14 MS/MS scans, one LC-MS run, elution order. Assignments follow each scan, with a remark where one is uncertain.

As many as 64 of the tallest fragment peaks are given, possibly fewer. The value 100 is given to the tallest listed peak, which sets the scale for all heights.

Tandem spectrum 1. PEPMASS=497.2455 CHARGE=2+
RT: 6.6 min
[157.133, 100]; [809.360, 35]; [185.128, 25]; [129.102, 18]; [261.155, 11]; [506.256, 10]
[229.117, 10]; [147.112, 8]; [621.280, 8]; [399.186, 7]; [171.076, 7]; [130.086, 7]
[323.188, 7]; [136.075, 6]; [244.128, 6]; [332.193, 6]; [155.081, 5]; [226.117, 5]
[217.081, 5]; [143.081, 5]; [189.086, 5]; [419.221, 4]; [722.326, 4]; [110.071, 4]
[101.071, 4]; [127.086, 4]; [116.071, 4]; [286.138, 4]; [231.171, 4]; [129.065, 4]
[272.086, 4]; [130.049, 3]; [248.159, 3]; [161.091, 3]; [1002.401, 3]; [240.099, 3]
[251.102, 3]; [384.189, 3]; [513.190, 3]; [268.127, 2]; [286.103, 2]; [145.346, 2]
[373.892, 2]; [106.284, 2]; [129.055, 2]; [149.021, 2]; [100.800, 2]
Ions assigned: -
Putative peptide: no peptide assigned

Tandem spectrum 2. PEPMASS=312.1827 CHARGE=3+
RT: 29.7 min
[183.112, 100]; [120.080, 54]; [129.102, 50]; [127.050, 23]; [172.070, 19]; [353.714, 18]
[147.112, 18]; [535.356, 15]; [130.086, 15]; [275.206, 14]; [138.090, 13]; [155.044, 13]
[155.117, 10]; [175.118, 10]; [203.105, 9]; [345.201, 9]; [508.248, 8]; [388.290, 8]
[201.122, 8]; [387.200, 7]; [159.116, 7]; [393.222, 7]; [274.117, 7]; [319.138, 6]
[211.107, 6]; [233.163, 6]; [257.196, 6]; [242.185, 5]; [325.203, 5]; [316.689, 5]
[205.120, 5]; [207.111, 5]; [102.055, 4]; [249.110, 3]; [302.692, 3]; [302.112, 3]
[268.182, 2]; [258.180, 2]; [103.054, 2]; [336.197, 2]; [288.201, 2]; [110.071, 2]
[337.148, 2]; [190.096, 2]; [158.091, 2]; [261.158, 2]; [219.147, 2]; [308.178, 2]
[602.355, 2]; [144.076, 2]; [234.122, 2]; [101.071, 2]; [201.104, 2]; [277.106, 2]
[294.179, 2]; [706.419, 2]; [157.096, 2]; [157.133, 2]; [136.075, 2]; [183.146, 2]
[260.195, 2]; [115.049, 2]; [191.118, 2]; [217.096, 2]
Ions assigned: 102.055 is a1, 120.080 is imm F, 129.102 is y1-H2O, 130.086 is y1-NH3, 147.112 is y1, 201.122 is a2, 211.107 is b2-H2O, 257.196 is y2-H2O, 258.180 is y2-NH3, 268.182 is y4++, 275.206 is y2, 316.689 is y5-NH3++, 319.138 is internal-GNF, 325.203 is y5++, 345.201 is y6-NH3++, 353.714 is y6++, 388.290 is y3, 535.356 is y4, 706.419 is y6
Putative peptide: EVGNFIKK (confidence 0.98)
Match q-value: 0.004

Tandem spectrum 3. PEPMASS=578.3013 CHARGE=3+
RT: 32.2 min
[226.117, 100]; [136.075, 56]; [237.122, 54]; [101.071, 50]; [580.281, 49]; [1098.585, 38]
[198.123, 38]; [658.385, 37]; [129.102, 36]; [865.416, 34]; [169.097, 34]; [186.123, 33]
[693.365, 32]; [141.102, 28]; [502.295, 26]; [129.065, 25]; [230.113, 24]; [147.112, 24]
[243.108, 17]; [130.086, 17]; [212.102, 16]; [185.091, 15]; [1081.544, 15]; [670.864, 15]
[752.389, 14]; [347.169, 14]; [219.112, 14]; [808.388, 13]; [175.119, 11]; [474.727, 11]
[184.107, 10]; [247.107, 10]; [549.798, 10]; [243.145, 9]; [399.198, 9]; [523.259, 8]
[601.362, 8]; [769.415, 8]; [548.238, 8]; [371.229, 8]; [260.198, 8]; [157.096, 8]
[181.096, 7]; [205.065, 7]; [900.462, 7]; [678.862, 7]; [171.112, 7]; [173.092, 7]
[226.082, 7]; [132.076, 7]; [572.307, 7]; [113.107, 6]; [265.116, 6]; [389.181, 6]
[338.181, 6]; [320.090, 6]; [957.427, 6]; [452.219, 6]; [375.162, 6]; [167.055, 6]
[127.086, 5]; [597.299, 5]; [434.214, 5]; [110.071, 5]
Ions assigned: -
Putative peptide: unidentified

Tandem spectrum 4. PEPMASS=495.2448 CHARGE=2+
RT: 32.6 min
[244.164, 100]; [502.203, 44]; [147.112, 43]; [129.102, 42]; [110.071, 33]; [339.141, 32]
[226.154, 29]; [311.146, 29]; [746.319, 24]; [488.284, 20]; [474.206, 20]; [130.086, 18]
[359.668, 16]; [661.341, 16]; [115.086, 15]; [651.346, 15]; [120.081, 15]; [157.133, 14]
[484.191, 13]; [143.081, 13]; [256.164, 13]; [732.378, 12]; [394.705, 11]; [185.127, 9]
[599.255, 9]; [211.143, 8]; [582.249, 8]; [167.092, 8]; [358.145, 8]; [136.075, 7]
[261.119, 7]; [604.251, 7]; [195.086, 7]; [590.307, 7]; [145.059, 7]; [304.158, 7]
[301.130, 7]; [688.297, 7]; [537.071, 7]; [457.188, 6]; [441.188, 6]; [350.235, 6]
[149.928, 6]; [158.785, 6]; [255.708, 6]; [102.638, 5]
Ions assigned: -
Putative peptide: no peptide assigned

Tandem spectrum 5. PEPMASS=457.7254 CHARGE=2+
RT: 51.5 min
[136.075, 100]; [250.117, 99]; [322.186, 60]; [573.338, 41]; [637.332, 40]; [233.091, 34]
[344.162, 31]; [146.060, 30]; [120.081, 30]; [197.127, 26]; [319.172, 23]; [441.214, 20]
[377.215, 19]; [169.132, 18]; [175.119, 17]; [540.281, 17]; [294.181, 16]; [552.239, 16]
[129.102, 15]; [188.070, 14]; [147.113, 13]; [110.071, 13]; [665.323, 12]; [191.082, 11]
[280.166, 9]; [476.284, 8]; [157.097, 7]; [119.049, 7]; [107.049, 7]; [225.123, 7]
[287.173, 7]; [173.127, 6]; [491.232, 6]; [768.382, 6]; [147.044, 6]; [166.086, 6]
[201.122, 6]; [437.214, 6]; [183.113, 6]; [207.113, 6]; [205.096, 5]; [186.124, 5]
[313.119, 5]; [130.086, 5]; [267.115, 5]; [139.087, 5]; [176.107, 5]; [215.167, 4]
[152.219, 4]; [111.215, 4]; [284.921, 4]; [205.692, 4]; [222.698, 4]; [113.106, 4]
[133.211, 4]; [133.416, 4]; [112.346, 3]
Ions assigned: -
Putative peptide: no reliable match

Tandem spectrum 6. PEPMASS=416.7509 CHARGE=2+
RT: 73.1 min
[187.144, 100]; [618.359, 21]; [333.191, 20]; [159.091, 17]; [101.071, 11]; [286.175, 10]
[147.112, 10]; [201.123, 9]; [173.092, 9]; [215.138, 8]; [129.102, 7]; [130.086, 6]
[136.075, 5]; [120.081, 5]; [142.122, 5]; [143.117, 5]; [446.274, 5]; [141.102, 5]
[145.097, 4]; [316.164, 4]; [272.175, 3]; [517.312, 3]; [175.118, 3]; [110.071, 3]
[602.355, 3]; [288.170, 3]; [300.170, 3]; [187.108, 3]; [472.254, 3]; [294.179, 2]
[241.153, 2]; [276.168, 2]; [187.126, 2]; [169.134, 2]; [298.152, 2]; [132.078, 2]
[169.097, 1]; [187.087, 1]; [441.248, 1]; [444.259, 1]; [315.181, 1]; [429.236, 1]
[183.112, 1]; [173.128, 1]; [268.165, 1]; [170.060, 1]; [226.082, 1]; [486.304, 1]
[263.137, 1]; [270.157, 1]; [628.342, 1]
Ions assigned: 129.102 is y1-H2O, 130.086 is y1-NH3, 145.097 is internal-TA-CO, 147.112 is y1, 159.091 is imm W, 173.092 is internal-TA, 187.144 is a2, 215.138 is b2, 268.165 is internal-ITA-H2O, 272.175 is internal-LW-CO, 286.175 is internal-ITA, 300.170 is internal-LW, 315.181 is y2-H2O, 316.164 is y2-NH3, 333.191 is y2, 446.274 is y3, 472.254 is internal-TALW, 517.312 is y4, 618.359 is y5
Putative peptide: TITALWK (confidence 0.90)
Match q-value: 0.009

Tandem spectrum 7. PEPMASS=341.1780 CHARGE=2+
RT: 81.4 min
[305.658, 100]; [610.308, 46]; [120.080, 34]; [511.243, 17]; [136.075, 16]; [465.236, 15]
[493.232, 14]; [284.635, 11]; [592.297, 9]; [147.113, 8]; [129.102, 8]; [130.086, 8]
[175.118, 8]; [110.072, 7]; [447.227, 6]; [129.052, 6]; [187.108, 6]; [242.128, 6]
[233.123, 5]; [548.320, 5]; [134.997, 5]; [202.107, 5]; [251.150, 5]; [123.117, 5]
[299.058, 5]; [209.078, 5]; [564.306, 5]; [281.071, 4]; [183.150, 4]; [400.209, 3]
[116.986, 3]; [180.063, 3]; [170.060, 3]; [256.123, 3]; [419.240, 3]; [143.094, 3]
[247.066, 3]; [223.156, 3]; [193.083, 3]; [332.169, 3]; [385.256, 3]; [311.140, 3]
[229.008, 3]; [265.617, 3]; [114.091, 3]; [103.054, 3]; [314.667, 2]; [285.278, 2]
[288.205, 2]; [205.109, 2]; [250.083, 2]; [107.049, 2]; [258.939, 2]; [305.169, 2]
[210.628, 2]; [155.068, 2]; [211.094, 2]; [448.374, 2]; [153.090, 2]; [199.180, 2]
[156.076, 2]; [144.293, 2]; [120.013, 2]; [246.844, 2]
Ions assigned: -
Putative peptide: unknown

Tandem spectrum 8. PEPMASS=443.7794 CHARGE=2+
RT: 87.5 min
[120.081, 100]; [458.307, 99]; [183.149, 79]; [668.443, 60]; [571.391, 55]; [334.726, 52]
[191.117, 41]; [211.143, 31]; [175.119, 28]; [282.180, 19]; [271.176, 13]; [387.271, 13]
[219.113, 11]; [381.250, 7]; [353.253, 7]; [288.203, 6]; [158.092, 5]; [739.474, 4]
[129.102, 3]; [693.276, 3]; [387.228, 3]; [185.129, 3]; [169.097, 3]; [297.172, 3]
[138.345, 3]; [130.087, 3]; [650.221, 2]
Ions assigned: -
Putative peptide: unidentified

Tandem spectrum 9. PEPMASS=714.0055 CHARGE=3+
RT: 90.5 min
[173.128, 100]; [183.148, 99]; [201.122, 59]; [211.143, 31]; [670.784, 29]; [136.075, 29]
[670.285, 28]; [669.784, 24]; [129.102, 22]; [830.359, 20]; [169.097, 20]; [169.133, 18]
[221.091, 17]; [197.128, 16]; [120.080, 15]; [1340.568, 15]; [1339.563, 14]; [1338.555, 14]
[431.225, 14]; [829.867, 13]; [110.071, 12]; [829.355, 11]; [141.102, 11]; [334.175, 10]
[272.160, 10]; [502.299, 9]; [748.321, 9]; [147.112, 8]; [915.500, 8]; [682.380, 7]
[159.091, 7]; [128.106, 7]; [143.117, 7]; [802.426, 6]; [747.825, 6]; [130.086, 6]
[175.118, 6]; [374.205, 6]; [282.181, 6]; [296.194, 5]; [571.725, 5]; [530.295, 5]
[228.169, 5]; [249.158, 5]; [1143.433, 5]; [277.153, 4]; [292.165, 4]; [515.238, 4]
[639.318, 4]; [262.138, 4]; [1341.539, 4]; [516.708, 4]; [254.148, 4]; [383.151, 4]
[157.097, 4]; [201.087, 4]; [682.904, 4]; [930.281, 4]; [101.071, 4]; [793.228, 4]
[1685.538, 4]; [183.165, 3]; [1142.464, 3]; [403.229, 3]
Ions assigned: -
Putative peptide: not identified

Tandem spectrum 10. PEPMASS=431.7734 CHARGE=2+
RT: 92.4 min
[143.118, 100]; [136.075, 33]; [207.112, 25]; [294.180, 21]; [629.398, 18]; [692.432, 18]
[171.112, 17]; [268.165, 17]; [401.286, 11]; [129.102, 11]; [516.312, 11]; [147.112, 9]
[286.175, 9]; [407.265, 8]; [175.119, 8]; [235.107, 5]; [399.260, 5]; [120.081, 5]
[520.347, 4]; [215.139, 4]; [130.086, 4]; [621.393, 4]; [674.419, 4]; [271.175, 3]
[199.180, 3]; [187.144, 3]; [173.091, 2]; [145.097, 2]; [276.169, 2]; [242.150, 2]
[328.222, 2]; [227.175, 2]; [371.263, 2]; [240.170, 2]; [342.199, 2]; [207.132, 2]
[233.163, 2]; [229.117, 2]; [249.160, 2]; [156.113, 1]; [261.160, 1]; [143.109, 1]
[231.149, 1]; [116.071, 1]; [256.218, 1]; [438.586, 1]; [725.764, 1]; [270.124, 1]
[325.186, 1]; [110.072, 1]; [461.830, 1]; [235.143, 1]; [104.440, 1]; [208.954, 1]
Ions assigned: 120.081 is imm F, 129.102 is y1-H2O, 130.086 is y1-NH3, 143.118 is a2, 145.097 is internal-AT-CO, 147.112 is y1, 171.112 is b2, 173.091 is internal-AT, 187.144 is internal-TI-CO, 199.180 is internal-II-CO, 215.139 is internal-TI, 227.175 is internal-II, 233.163 is internal-IF-CO, 242.150 is b3, 261.160 is internal-IF, 268.165 is internal-IAT-H2O, 276.169 is y2-H2O, 286.175 is internal-IAT, 294.180 is y2, 325.186 is b4-H2O, 328.222 is internal-TII, 399.260 is internal-IATI, 407.265 is y3, 520.347 is y4, 621.393 is y5, 674.419 is y6-H2O, 692.432 is y6
Putative peptide: GIATIIFK (confidence 0.95)
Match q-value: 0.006

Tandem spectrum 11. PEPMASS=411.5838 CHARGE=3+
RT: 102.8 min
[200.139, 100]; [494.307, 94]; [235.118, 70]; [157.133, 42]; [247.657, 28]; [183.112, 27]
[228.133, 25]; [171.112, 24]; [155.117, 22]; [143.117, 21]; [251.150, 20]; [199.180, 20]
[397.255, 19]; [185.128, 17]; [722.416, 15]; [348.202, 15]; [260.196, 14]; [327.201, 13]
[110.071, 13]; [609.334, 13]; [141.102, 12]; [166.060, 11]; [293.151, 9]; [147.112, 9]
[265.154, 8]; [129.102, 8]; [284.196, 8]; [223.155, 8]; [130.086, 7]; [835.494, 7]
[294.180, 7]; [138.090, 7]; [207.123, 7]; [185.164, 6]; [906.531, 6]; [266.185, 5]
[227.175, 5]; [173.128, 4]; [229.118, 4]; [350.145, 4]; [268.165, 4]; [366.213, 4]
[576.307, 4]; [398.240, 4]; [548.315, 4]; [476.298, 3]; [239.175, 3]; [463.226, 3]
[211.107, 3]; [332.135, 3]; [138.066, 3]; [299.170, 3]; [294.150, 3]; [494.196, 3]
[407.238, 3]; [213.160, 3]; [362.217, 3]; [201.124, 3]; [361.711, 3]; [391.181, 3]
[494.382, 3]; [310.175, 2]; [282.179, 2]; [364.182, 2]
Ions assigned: 110.071 is imm H, 129.102 is y1-H2O, 130.086 is y1-NH3, 143.117 is internal-VA-CO, 147.112 is y1, 157.133 is internal-AI-CO, 171.112 is internal-VA, 185.128 is internal-AI, 185.164 is internal-LV-CO, 199.180 is internal-II-CO, 200.139 is a2, 201.124 is internal-ID-CO, 207.123 is internal-PH-CO, 211.107 is b2-NH3, 213.160 is internal-LV, 223.155 is internal-HI-CO, 227.175 is internal-II, 228.133 is b2, 229.118 is internal-ID, 235.118 is internal-PH, 247.657 is y4++, 251.150 is internal-HI, 260.196 is y2, 284.196 is internal-LVA, 310.175 is b3-NH3, 327.201 is b3, 348.202 is internal-PHI, 350.145 is internal-DPH, 361.711 is y6++, 397.255 is y3, 398.240 is b4, 463.226 is internal-IDPH, 476.298 is y4-H2O, 494.307 is y4, 609.334 is y5, 722.416 is y6, 835.494 is y7, 906.531 is y8
Putative peptide: NLVAIIDPHIK (confidence 0.99)
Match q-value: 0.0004

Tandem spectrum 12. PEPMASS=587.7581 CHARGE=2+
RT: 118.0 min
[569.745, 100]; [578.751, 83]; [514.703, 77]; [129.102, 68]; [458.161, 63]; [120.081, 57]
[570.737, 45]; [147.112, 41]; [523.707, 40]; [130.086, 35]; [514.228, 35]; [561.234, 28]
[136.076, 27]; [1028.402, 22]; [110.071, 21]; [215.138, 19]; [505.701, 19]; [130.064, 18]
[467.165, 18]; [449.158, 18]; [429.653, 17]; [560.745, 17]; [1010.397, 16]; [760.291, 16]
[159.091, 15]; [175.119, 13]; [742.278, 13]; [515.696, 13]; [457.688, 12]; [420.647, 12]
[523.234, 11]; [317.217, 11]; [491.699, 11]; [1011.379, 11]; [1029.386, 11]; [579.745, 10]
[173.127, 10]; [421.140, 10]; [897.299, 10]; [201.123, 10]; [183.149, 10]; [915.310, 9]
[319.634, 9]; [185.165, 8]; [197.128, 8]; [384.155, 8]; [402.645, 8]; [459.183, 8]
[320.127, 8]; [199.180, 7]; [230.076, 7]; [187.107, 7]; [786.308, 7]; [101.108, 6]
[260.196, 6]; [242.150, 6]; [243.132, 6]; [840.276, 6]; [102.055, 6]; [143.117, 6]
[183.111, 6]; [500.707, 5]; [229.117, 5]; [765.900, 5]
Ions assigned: -
Putative peptide: none found

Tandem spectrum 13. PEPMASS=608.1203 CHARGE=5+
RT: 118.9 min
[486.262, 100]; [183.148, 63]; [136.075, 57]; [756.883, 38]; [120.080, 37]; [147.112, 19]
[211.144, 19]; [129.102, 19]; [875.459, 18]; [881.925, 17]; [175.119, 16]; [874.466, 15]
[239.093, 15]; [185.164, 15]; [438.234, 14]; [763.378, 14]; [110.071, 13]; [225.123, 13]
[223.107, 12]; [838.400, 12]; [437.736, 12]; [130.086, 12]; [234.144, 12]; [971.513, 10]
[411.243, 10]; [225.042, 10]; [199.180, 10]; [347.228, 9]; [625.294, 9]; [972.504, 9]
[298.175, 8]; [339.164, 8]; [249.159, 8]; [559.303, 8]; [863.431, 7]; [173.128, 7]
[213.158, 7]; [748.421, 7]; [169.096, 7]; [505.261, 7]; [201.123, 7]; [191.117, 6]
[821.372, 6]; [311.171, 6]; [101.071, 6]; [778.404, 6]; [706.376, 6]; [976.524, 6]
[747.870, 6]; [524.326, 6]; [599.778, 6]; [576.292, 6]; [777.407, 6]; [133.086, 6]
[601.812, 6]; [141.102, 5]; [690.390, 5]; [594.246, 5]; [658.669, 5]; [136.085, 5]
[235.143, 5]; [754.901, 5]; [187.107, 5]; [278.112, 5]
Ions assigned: -
Putative peptide: no reliable match

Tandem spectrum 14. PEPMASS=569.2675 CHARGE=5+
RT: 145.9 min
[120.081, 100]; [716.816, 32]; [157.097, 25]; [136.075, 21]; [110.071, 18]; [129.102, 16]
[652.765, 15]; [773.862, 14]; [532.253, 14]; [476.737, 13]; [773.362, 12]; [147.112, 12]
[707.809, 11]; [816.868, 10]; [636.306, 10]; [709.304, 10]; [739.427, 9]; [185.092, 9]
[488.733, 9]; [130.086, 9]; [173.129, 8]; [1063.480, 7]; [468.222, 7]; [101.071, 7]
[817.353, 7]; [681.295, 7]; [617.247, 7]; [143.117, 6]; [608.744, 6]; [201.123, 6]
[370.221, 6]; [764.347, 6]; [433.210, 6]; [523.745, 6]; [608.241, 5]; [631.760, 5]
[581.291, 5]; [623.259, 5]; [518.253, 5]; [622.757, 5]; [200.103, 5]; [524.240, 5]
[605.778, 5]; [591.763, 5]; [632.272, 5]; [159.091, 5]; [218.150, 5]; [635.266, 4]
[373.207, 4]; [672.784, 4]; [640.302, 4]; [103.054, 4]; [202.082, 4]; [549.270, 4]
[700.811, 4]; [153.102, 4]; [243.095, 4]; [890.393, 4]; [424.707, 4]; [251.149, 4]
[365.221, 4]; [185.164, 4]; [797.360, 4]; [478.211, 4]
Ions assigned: -
Putative peptide: no peptide assigned

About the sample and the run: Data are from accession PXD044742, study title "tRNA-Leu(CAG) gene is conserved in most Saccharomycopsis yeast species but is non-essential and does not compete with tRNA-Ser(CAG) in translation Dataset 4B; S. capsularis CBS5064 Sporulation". Sample source (organism): Saccharomycopsis capsularis. The study asks whether the conserved tRNA-Leu(CAG) gene of Saccharomycopsis yeasts causes CUG codons to be read as leucine as well as serine, particularly in meiosis and sporulation genes. This dataset holds shotgun proteomics of sporulating Saccharomycopsis capsularis strain CBS 5064 cultures, searched for CUG-site amino acid identity. Conditions of this sample: strain: CBS 5064; material: cells; treatment: sporulation conditions; medium: YM agar; time: 24 days at 25 °C. Digested with trypsin. Tandem mass spectra were obtained on Q Exactive by means of HCD fragmentation.